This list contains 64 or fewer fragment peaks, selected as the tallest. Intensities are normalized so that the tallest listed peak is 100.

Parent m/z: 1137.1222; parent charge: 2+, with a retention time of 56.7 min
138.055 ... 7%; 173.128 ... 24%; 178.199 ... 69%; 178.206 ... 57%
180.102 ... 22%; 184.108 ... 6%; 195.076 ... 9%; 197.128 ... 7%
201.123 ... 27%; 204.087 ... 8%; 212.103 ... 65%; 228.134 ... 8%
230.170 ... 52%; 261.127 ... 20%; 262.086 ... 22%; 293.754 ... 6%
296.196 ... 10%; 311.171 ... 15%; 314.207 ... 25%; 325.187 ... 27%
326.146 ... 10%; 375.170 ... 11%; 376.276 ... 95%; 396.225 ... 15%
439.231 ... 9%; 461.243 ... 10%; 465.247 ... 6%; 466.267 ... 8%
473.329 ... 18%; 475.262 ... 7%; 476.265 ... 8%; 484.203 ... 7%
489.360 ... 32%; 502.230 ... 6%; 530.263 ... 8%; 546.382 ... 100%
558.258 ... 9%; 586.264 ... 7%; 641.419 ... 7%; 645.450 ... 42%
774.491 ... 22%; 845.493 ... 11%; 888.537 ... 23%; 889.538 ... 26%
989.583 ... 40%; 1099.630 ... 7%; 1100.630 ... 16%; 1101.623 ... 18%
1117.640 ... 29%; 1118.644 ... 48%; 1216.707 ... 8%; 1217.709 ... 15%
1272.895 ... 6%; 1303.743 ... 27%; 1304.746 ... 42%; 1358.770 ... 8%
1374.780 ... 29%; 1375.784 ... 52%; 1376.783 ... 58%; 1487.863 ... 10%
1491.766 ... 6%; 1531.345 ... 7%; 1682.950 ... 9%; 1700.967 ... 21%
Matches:
1. TVLM[Oxidation]NPNIASVQTNEVGLK[TMT6plex], 99%
Intensity explained: 61%; Bonds covered: 15 of 18; Residues whose order the peaks leave open: T1-V2, N5-N7
Peak identities:
y3: 546.382
y1: 376.276
internal NP: 212.103
cleaved tag: 230.170
y10 13C: 1304.746
y4: 645.450
y7: 989.583
y2: 489.360
y11: 1374.780
y8: 1117.640
b2: 201.123
y10: 1303.743
internal PNI: 325.187
y6 13C: 889.538
b3: 314.207
a2: 173.128
y6: 888.537
internal M[Oxidation]N: 262.086
y5: 774.491
internal LM[Oxidation]: 261.127
internal PNIA: 396.225
internal LM[Oxidation]N: 375.170
internal NPN: 326.146
b3-H2O: 296.196
b4: 461.243
y12: 1487.863
internal NPNI: 439.231
b5-NH3: 558.258
y9: 1216.707
internal NI: 228.134
y8-H2O: 1099.630
internal NP-CO: 184.108

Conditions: The specimen is from Mus musculus. Sample details: run type: fraction series; material: liver; genotype: Hlcs floxed; time: 24 h fasted; tmt mix: eGFP-injected control and iCre-injected Hlcs liver knockout; fraction: 11. Digested with trypsin. Acquired on Orbitrap Fusion Lumos with HCD.